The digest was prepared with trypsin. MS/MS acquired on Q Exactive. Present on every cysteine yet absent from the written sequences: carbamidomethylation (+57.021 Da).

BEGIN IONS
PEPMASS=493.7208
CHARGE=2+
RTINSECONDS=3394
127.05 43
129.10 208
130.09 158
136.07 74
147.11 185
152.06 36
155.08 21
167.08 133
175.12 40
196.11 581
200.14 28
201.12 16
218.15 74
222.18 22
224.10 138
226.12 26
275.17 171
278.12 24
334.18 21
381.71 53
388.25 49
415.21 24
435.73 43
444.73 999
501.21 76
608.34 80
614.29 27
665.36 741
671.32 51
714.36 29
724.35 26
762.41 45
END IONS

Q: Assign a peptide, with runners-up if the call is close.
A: GS(+79.97)PGGYLGAK, very high

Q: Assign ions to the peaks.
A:
127.05 b2-H3PO4
129.10 y1-H2O
130.09 y1-NH3
147.11 y1
155.08 internal PG
200.14 y2-H2O
201.12 y2-NH3
218.15 y2
224.10 b3-H3PO4
275.17 y3
278.12 internal GGY
334.18 internal GYL
381.71 y8++
388.25 y4
444.73 prec-H3PO4++
501.21 b6-H3PO4
608.34 y6
614.29 b7-H3PO4
665.36 y7
671.32 b8-H3PO4
762.41 y8

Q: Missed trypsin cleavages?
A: Missed cleavages: none.

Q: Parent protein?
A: Glycylpeptide N-tetradecanoyltransferase 2 (NMT2, O60551), residues 37 to 46.

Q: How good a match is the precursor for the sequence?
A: Theoretical m/z = 493.7208, thus error = 0.0 ppm.